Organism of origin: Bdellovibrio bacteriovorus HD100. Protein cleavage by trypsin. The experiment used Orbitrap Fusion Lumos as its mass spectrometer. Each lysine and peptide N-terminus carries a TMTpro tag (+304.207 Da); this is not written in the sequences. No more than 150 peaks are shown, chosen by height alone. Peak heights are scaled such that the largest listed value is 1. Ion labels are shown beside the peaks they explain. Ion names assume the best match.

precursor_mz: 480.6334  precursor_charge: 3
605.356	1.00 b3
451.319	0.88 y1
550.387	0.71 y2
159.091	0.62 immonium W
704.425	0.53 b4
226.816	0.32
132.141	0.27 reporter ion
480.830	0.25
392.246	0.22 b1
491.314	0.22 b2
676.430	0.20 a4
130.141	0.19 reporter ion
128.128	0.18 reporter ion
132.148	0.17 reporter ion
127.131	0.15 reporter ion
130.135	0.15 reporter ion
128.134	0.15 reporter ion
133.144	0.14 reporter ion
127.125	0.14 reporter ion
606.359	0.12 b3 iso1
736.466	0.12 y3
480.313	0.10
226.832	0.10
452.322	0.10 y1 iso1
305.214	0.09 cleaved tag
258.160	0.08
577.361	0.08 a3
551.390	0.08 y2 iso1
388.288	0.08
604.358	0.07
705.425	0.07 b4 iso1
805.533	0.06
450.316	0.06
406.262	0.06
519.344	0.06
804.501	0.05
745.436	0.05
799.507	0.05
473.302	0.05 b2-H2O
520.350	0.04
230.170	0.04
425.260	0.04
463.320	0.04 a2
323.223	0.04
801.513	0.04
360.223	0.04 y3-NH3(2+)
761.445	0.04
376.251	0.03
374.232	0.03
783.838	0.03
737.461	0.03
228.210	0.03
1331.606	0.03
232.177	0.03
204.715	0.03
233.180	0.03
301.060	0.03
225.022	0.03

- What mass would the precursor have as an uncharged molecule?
  The calculation (m/z − 1.00728) × 3 returns 1438.878 Da.

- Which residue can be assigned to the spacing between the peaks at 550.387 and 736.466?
  Spacing 186.079 -> tryptophan (W), residue mass 186.079.

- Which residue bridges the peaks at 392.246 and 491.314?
  Observed difference: 99.068. Matching residue: valine (V). Residue mass: 99.068.

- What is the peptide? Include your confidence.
  1. SVNVWVK [almost certain, 99%]

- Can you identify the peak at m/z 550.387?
  m/z: 550.387 | Ion: y2 | Description: the last 2 residues (VK), charge 1+

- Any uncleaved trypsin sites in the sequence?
  It has none.